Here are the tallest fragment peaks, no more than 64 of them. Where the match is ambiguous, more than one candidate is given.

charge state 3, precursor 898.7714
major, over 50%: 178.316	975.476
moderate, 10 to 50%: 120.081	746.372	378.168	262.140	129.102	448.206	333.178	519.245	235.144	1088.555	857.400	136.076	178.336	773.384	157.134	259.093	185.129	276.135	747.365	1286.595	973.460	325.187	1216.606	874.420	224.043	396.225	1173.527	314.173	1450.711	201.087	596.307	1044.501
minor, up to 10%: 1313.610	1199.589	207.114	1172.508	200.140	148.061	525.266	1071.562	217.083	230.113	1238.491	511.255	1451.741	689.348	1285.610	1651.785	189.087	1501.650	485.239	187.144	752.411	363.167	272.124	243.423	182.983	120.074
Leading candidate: VYDAPNLAEAEASFQITQGGIADAKD
Confidence in the match: high, 99%
PTMs: none
Share of listed intensity explained: 65%
Backbone bonds with an ion: 16 of 25
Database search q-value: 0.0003
Order taken from the database: V1-D3, A4-L7, A8-E9, S13-F14, G20-I21, K25-D26
Peak annotations: 262.14: y2; 333.18: y3; 448.21: y4; 519.25: y5; 689.35: y7; 746.37: y8; 874.42: y9; 975.48: y10; 1088.56: y11; 1216.61: y12; 1450.71: y14; 378.17: b3; 773.38: b7; 973.46: b9; 1044.50: b10; 1173.53: b11; 857.40: y9-17; 1199.59: y12-17; 1313.61: b13-18; 235.14: a2; 157.13: internal-LA-28; 185.13: internal-LA; 200.14: internal-AK; 201.09: internal-AE; 230.11: internal-TQ; 272.12: internal-AEA; 276.14: internal-FQ; 314.17: internal-LAE; 325.19: internal-PNL; 363.17: internal-SFQ; 396.23: internal-APNL; 525.27: internal-PNLAE; 596.31: internal-PNLAEA; 120.08: immonium F; 136.08: immonium Y

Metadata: In vitro ubiquitinated recombinant DMC1 reduced with DTT, alkylated with acrylamide, FASP trypsin digestion; nanoLC (EASY-nLC 1200, C18) on Orbitrap Fusion Lumos, data-dependent HCD MS/MS. Experimental condition: organism: Arabidopsis thaliana; material: recombinant DMC1 protein purified from Escherichia coli; treatment: in vitro ubiquitination assay. The protein sample was treated with trypsin for digestion. MS instrument: Orbitrap Fusion Lumos.